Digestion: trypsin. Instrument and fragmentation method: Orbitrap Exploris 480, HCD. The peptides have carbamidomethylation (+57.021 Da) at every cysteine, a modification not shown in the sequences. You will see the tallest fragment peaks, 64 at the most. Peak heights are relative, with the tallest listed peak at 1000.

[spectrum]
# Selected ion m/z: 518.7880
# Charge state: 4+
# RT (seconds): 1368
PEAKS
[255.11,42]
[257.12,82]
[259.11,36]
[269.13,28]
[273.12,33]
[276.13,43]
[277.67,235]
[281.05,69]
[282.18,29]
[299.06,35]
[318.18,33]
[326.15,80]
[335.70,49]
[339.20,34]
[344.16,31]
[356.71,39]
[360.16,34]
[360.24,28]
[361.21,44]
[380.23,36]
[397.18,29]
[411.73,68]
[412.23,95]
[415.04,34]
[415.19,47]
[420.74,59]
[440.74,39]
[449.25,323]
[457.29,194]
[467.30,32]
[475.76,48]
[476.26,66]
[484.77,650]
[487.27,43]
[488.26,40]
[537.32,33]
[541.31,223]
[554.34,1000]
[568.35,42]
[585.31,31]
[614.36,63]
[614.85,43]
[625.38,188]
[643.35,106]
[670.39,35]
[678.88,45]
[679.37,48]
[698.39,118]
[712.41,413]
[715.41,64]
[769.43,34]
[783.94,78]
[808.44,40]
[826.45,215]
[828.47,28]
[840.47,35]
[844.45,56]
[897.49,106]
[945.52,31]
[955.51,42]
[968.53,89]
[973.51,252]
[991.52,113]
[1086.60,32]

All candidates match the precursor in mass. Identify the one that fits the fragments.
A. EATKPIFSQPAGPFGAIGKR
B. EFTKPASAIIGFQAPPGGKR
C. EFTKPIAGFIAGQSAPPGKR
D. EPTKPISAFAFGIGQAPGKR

EFTKPIAGFIAGQSAPPGKR (C). The b and y ions that match come to 2 for A, 3 for B, 22 for C and 3 for D.

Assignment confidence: 0.99
Peak annotations:
m/z 255.11: int(GQS-18)
m/z 257.12: int(AGQ)
m/z 259.11: b2-18
m/z 273.12: int(GQS)
m/z 276.13: int(AGF)
m/z 277.67: y5^2
m/z 282.18: int(PIA)
m/z 318.18: int(GFI)
m/z 339.20: int(PIAG)
m/z 344.16: int(AGQS)
m/z 356.71: y7^2
m/z 360.16: b3-18
m/z 360.24: y3
m/z 361.21: y11^3
m/z 380.23: int(PPGK)
m/z 411.73: y8-18^2
m/z 412.23: y8-17^2
m/z 420.74: y8^2
m/z 440.74: y9-17^2
m/z 449.25: y9^2
m/z 457.29: y4
m/z 475.76: y10-18^2
m/z 476.26: y10-17^2
m/z 484.77: y10^2
m/z 537.32: y5-17
m/z 541.31: y11^2
m/z 554.34: y5
m/z 585.31: b5-18
m/z 614.85: y12^2
m/z 625.38: y6
m/z 643.35: y13^2
m/z 678.88: y14^2
m/z 679.37: y14^2 M+1
m/z 698.39: b6-18
m/z 712.41: y7
m/z 769.43: b7-18
m/z 783.94: y16^2
m/z 808.44: b16^2
m/z 826.45: b8-18
m/z 840.47: y8
m/z 844.45: b8
m/z 897.49: y9
m/z 968.53: y10
m/z 973.51: b9-18
m/z 991.52: b9
m/z 1086.60: b10-18